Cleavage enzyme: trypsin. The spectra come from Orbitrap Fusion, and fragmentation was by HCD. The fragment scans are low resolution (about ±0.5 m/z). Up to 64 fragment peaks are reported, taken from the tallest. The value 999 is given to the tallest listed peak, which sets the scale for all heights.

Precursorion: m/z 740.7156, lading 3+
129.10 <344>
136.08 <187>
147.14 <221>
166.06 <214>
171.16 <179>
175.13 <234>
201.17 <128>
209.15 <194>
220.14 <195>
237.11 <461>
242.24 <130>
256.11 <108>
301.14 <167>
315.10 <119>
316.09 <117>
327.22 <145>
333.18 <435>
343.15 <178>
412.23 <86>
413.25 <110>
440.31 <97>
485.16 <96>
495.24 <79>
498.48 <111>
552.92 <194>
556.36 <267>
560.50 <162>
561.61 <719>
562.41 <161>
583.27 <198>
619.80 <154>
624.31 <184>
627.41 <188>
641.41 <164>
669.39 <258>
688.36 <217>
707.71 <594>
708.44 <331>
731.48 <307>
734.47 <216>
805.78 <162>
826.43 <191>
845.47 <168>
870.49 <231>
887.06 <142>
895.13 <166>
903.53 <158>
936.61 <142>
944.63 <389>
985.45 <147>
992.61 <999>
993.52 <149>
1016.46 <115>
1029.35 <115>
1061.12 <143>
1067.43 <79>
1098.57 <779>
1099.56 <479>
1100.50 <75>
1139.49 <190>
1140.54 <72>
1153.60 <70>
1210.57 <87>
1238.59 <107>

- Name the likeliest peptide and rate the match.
  VHGAFVRDQEVHAVVQDWK
Chance of being right: 0.99
Also possible: none close

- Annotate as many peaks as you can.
  147.14: y1
333.18: y2
845.47: y7
1210.57: y10
805.78: y13++
992.61: y17++
1061.12: y18++
707.71: y18+++
237.11: b2
1139.49: b10
1238.59: b11
619.80: b11++
688.36: b12++
887.06: b16++
944.63: b17++
129.10: y1-H2O
315.10: y2-H2O
495.24: b5-NH3
209.15: a2
583.27: a6
1140.54: b10 isotope

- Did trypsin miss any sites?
  Yes, 1: after R7.

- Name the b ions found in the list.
  b2, b10, b11, b12, b16 and b17.

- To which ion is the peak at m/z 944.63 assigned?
  Peak at m/z 944.63, assigned b17++: the first 17 residues (VHGAFVRDQEVHAVVQD), charge 2+.